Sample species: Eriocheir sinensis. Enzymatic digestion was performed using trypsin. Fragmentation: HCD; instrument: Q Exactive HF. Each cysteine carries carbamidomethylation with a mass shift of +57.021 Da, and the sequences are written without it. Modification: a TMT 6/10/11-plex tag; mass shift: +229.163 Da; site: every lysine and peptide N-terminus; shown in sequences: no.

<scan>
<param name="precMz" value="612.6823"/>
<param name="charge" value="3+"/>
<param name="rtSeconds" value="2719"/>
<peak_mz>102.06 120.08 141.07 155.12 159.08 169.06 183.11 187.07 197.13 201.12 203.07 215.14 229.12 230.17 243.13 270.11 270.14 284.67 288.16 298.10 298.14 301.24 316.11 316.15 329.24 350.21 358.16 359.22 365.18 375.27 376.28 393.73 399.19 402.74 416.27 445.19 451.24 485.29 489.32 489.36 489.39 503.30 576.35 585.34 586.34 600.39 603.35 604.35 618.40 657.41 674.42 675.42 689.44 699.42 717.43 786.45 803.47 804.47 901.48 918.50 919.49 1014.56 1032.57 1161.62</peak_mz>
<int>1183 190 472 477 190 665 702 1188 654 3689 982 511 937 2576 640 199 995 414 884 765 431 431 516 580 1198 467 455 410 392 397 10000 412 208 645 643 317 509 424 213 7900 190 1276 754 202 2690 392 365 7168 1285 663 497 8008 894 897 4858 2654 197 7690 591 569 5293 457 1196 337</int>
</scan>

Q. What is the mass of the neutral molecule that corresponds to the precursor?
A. Computed: 1835.025 Da. Method: (m/z − 1.00728) × 3.

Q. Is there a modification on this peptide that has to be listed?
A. Yep: deamidation on N7.

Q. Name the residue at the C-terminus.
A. Lysine, written K.

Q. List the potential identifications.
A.
1. VSSTLSN[Deamidated]LEGELK: strong, 95%

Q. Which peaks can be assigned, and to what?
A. 376.28 is y1+; 675.42 is y4+; 489.36 is y2+; 804.47 is b6+; 604.35 is b4+; 919.49 is b7+; 717.43 is b5+; 201.12 is internal LS; 586.34 is b4-H2O+; 786.45 is b6-H2O+; 230.17 is intact tag; 618.40 is y3+; 503.30 is b3+; 329.24 is b1+; 1032.57 is b8+; 187.07 is internal EG; 102.06 is imm(E); 203.07 is internal SN[Deamidated]; 229.12 is internal N[Deamidated]L; 699.42 is b5-H2O+; 689.44 is a5+; 298.10 is internal EGE-H2O; 576.35 is a4+; 183.11 is internal LS-H2O; 169.06 is internal EG-H2O; 657.41 is y4-H2O+; 197.13 is internal TL-H2O; 402.74 is y5++; 416.27 is b2+; 243.13 is internal LE; 901.48 is b7-H2O+; 316.15 is internal LSN[Deamidated]; 316.11 is internal EGE; 215.14 is internal TL; 1014.56 is b8-H2O+; 358.16 is internal N[Deamidated]LE; 298.14 is internal LSN[Deamidated]-H2O; 301.24 is a1+; 485.29 is b3-H2O+; 393.73 is y5-H2O++; 600.39 is y3-H2O+; 1161.62 is b9+; 445.19 is internal SN[Deamidated]LE; 159.08 is internal EG-CO

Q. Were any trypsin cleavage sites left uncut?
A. None present.

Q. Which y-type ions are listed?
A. y1, y2, y3, y4 and y5.

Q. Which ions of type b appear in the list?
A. b1, b2, b3, b4, b5, b6, b7, b8 and b9.